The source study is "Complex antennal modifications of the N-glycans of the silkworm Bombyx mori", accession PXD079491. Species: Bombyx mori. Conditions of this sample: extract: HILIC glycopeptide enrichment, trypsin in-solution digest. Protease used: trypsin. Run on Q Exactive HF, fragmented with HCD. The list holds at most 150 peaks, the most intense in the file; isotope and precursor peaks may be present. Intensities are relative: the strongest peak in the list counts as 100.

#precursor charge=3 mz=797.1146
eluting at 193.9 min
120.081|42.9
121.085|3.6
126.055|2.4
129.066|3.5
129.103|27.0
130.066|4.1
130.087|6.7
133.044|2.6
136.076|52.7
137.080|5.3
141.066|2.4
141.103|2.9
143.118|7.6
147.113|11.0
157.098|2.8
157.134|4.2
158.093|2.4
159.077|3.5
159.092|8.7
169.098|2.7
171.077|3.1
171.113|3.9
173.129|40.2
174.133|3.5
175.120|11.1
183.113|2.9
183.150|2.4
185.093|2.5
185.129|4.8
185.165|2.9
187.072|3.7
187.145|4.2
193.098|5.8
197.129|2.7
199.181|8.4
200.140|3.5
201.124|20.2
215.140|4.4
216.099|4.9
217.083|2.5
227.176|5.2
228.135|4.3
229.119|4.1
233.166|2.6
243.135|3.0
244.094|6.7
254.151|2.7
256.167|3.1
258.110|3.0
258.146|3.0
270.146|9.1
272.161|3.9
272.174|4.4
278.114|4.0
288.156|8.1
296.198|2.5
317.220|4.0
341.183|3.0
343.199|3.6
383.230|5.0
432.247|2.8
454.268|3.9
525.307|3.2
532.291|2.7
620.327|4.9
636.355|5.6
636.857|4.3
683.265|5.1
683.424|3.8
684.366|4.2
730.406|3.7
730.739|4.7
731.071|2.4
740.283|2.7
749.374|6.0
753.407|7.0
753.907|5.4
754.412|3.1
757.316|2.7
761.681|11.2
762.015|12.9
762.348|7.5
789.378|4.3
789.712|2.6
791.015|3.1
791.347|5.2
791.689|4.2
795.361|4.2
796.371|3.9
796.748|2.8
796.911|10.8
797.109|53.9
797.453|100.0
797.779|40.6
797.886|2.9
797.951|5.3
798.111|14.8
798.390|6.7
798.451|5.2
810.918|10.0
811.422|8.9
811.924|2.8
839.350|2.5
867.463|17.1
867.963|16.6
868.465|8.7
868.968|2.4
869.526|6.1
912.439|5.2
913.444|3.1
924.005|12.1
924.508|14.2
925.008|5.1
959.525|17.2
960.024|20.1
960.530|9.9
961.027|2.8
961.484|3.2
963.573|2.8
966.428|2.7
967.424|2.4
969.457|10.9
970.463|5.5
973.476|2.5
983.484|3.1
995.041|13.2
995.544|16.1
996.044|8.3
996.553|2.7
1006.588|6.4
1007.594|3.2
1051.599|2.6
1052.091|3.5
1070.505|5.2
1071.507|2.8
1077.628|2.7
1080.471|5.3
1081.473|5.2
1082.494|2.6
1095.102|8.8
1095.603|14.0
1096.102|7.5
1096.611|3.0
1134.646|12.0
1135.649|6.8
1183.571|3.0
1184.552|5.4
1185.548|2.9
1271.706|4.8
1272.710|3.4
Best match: SISLAAILDSFHGAHSVAVQIPR - 99%
Mods: none
Precursor mass error: +12.8 ppm
Matched intensity: 51%
Cleavages seen: 16 of 22
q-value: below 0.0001
Protein match: Serpin-7 (100272173, C0J8F8)
Residues: 272-294
Species: Bombyx mori
Neutral mass: 2388.322 Da
Order taken from the database: S1-I2, S10-F11, S16-V17, A18-I21
Ions assigned: 120.081: immonium F, 121.085: immonium F iso1, 129.066: int GA, 143.118: int VA-CO, 157.134: int LA-CO, 158.093: y1-NH3, 171.113: int VA, 173.129: a2, 174.133: a2 iso1, 175.120: y1, 183.113: b2-H2O, 185.129: int LA, 199.181: int IL-CO, 200.140: int VQ-CO, 201.124: b2, 227.176: int IL, 228.135: int VQ, 229.119: int LD, 254.151: int SLA-H2O, 256.167: int LAA, 258.146: int SVA, 270.146: b3-H2O, 272.161: int SLA, 272.174: y2, 288.156: b3, 343.199: int SLAA, 383.230: b4-H2O, 454.268: b5-H2O, 525.307: b6-H2O, 636.355: y12++, 636.857: y12++ iso1, 683.424: y6, 730.406: y21+++, 730.739: y21+++ iso1, 731.071: y21+++ iso2, 753.407: y14++, 753.907: y14++ iso1, 754.412: y14++ iso2, 797.109: precursor+++, 810.918: y15++, 811.422: y15++ iso1, 811.924: y15++ iso2, 867.463: y16++, 867.963: y16++ iso1, 868.465: y16++ iso2, 868.968: y16++ iso3, 869.526: y8, 924.005: y17++, 924.508: y17++ iso1, 925.008: y17++ iso2, 959.525: y18++, 960.024: y18++ iso1, 960.530: y18++ iso2, 961.027: y18++ iso3, 995.041: y19++, 995.544: y19++ iso1, 996.044: y19++ iso2, 996.553: y19++ iso3, 1006.588: y9, 1007.594: y9 iso1, 1077.628: y10, 1095.102: y21++, 1095.603: y21++ iso1, 1096.102: y21++ iso2, 1096.611: y21++ iso3, 1134.646: y11, 1135.649: y11 iso1, 1271.706: y12, 1272.710: y12 iso1